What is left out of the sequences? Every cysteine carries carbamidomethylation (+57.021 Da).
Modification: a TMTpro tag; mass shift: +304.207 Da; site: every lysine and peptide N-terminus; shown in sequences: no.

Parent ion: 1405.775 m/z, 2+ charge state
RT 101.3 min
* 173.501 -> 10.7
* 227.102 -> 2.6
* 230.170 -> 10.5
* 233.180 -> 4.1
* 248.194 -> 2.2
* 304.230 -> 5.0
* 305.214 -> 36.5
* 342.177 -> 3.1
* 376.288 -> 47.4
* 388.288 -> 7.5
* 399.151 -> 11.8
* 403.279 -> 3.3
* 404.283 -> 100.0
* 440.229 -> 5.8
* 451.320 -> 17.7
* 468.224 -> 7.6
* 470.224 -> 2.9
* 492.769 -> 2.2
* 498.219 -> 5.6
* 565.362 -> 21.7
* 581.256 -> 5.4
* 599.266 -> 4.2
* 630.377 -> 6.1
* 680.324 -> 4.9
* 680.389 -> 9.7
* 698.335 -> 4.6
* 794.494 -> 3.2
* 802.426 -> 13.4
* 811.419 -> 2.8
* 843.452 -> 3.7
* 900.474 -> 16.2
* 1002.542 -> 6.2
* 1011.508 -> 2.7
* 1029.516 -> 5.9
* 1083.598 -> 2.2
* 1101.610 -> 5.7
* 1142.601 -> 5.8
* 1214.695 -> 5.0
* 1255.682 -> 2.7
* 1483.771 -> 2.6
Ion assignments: 451.320 (y1); 565.362 (y2); 680.389 (y3); 843.452 (y4); 900.474 (y5); 1029.516 (y6); 1142.601 (y7); 1255.682 (y8); 1483.771 (y10); 404.283 (b1); 630.377 (b3); 802.426 (b5); 1002.542 (b7); 1101.610 (b8); 1214.695 (b9); 1011.508 (y6-H2O); 1083.598 (b8-H2O); 376.288 (a1); 227.102 (int. PE); 342.177 (int. LNN); 399.151 (int. PEGD); 498.219 (int. PEGDV); 599.266 (int. PEGDVT); 305.214 (intact tag)
ID: VPEGDVTVILNNLLEGYDNK
Match confidence: firm
Other contenders: n/a
Mods: only the fixed ones
Molecular formula: C113[13C]14H206N26[15N]4O40
Calculated mass: 2809.5359 Da
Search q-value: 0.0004
Protein match: Gamma-aminobutyric acid receptor subunit gamma-2 (Gabrg2, P18508)
Residues: 60-79
Species: Rattus norvegicus

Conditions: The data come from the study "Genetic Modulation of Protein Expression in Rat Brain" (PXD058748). Sampled organism(s): Rattus norvegicus. Conditions of this sample: material: whole brain. The digestion used trypsin. Setup: Orbitrap Fusion, HCD.